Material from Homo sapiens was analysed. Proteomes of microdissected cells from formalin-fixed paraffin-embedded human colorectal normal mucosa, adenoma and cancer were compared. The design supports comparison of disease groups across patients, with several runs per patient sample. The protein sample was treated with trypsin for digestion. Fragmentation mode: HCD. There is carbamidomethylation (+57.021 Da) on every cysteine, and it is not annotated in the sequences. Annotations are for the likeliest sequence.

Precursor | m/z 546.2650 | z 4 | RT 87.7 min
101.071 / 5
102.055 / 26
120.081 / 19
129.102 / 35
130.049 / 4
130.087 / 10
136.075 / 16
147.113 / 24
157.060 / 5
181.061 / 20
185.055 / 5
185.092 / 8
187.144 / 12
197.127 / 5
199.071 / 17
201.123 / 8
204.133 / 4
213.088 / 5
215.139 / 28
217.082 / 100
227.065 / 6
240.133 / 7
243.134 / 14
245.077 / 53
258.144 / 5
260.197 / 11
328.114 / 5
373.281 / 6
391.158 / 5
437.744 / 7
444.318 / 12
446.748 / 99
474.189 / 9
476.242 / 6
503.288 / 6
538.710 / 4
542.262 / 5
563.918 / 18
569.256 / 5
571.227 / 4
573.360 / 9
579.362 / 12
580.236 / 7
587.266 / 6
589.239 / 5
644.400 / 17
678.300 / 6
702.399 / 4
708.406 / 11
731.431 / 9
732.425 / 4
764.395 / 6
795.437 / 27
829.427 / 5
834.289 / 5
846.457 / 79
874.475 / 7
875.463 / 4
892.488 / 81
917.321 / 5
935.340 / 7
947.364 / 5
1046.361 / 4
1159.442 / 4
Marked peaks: 147.113 -> y1, 260.197 -> y2, 579.362 -> y4, 708.406 -> y5, 795.437 -> y6, 892.488 -> y7, 446.748 -> y7++, 503.288 -> y8++, 243.134 -> b2, 474.189 -> b8++, 538.710 -> b9++, 589.239 -> b10++, 129.102 -> y1-H2O, 130.087 -> y1-NH3, 874.475 -> y7-H2O, 875.463 -> y7-NH3, 437.744 -> y7-H2O++, 580.236 -> b10-H2O++, 215.139 -> a2, 185.092 -> internal PS, 199.071 -> internal SE-H2O, 217.082 -> internal SE, 227.065 -> internal ED-H2O, 240.133 -> internal EK-H2O, 245.077 -> internal ED, 258.144 -> internal EK, 102.055 -> imm E, 136.075 -> imm Y
Best hit: LEKCGEDDETIPSEYRLK - high
Theoretical neutral mass: 2181.0260 Da
Intensity explained: 66%
Cleavages seen: 10 of 17
From protein: Calpastatin (CAST, P20810)
Residues: 325-342
Neutral mass: 2181.031 Da
Order taken from the database: L1-E2, K3-D8, Y15-R16